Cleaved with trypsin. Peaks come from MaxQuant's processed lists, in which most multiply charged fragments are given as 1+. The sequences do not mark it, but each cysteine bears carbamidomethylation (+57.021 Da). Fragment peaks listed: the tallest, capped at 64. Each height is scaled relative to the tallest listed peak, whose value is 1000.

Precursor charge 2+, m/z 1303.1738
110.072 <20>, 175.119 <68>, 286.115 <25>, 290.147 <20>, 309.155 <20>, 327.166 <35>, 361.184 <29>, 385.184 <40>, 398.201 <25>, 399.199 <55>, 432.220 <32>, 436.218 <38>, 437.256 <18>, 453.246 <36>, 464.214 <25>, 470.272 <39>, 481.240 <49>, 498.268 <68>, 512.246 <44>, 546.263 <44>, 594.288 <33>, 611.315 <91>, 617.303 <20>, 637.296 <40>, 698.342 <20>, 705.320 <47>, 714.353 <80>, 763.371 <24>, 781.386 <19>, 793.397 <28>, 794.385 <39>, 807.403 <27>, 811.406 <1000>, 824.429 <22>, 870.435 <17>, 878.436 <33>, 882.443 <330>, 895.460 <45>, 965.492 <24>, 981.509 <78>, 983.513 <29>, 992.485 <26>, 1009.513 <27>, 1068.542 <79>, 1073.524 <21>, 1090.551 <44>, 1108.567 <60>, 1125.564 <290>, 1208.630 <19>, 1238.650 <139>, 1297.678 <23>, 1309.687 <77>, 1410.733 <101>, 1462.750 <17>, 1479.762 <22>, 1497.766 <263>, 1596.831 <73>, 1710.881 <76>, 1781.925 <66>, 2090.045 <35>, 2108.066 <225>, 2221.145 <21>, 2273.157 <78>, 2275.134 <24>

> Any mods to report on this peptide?
Modifications to report: none.

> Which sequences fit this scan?
- VNGNLPTQANVSTALGSVAPPANAADR, 99%

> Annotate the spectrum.
* 175.119 = y1
* 290.147 = y2
* 361.184 = y3
* 432.220 = y4
* 546.263 = y5
* 617.303 = y6
* 714.353 = y7
* 811.406 = y8
* 882.443 = y9
* 981.509 = y10
* 1068.542 = y11
* 1125.564 = y12
* 1238.650 = y13
* 1309.687 = y14
* 1410.733 = y15
* 1497.766 = y16
* 1596.831 = y17
* 1710.881 = y18
* 1781.925 = y19
* 2108.066 = y22
* 2221.145 = y23
* 385.184 = b4
* 498.268 = b5
* 824.429 = b8
* 895.460 = b9
* 1009.513 = b10
* 1108.567 = b11
* 793.397 = y8-18
* 794.385 = y8-17
* 611.315 = y13-17^2+
* 1479.762 = y16-18
* 2090.045 = y22-18
* 481.240 = b5-17
* 807.403 = b8-17
* 878.436 = b9-17
* 992.485 = b10-17
* 1090.551 = b11-18
* 1462.750 = b15-18
* 470.272 = a5
* 286.115 = internal NGN
* 309.155 = internal PTQ-18
* 327.166 = internal PTQ
* 398.201 = internal PTQA
* 399.199 = internal NGNL
* 512.246 = internal PTQAN

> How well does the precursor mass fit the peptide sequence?
A theoretical m/z of 1303.1701 puts the error at +2.9 ppm.

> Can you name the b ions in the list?
b4, b5, b8, b9, b10 and b11.